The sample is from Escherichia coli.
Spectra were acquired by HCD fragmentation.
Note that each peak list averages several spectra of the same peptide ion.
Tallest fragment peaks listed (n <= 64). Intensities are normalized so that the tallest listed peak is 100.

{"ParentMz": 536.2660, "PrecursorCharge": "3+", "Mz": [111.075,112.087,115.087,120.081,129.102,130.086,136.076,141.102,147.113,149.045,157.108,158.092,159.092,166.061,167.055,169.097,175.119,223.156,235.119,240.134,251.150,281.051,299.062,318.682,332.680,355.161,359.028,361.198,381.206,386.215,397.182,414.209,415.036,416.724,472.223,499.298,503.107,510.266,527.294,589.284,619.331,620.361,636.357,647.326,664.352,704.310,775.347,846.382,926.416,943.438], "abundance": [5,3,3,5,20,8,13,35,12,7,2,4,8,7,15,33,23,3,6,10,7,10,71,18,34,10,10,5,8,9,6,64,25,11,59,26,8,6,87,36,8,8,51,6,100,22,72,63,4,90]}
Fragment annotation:
175.119 y1 +R
361.198 y2 +W
589.284 y4 +NN
704.310 y5 +D
775.347 y6 +A
846.382 y7 +A
943.438 y8 +P
472.223 y8(2+)
414.209 b4
527.294 b5 +I
664.352 b6 +H
332.680 b6(2+)
381.206 b7(2+) +P
416.724 b8(2+) +A
157.108 y1-H2O
158.092 y1-NH3
926.416 y8-NH3
397.182 b4-NH3
510.266 b5-NH3
647.326 b6-NH3
386.215 a4
499.298 a5
636.357 a6
141.102 int(PA-CO)
169.097 int(PA)
223.156 int(IH-CO)
235.119 int(HP)
240.134 int(PAA)
251.150 int(IH)
355.161 int(PAAD)
112.087 imm(R-NH3)
159.092 imm(W)
Best match: RAGEIHPAADNNWR
Match probability: 99%
Formula: C68H103N25O21
Explained intensity: 78%
Cleavages seen: 9 of 13
Organism: Escherichia coli
Order taken from the database: R1-E4